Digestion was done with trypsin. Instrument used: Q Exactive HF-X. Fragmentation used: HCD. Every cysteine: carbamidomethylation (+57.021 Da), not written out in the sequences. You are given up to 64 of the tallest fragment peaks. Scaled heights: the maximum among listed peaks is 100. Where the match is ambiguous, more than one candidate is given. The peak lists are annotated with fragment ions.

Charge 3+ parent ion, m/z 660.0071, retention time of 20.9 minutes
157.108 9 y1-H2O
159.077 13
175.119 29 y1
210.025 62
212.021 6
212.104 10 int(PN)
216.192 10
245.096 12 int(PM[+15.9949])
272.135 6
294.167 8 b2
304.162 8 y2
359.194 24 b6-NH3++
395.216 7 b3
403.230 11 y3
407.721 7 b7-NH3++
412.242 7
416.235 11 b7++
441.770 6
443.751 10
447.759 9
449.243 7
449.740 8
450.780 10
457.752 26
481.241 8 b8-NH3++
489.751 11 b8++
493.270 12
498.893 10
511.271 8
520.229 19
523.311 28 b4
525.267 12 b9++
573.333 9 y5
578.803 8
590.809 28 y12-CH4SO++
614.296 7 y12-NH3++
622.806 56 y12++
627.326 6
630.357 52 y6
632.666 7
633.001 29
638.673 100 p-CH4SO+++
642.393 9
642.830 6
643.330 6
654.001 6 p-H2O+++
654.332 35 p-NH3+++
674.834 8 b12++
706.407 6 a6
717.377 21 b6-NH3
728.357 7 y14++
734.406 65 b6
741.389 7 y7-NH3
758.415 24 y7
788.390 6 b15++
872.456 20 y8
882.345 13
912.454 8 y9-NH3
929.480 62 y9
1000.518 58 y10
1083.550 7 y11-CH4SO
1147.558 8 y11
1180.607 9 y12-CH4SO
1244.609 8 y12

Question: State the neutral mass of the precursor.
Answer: From (m/z − 1.00728) × 3 we get 1976.999 Da.

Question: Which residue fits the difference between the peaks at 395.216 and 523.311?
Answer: The difference is 128.095, which corresponds to lysine (K), residue mass 128.095.

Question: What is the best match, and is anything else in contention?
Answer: RHTKPNPM[+15.9949]AGNQGGIVER
Match confidence: 99%

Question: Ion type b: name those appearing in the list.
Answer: b2, b3, b4, b6, b7, b8, b9, b12 and b15.